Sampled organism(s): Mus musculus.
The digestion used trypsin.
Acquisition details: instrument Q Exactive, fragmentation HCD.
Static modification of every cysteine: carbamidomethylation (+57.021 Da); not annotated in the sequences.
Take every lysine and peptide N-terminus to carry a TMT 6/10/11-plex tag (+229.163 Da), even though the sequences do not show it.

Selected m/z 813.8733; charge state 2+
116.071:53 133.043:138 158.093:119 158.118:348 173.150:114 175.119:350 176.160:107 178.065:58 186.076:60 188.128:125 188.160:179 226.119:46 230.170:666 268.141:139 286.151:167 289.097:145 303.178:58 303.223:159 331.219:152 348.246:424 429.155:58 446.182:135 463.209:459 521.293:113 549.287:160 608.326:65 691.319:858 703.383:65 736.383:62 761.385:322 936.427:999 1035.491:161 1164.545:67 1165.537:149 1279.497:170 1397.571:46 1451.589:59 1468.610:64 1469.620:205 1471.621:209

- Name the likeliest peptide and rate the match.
  TW[+31.9898]SQGDVECQR
ID confidence: 90%

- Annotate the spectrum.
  {"y1 +R": 175.119, "y2 +Q": 303.178, "y3 +C": 463.209, "y5 +VE": 691.319, "b1 +T": 331.219, "b2 +W[+31.9898]": 549.287, "b6": 936.427, "b7 +V": 1035.491, "b8 +E": 1164.545, "y1-NH3": 158.093, "y2-NH3": 286.151, "y3-NH3": 446.182, "y10-NH3": 1279.497, "a1": 303.223, "a2": 521.293, "a3": 608.326, "internal CQ": 289.097, "immonium C(cam)": 133.043, "whole tag": 230.170}

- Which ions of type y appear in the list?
  y1, y2, y3 and y5.

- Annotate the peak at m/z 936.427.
  That peak, m/z 936.427, is b6: the first 6 residues (TWSQGD), charge 1+.

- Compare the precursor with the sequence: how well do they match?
  A theoretical m/z of 813.8726 puts the error at +0.8 ppm.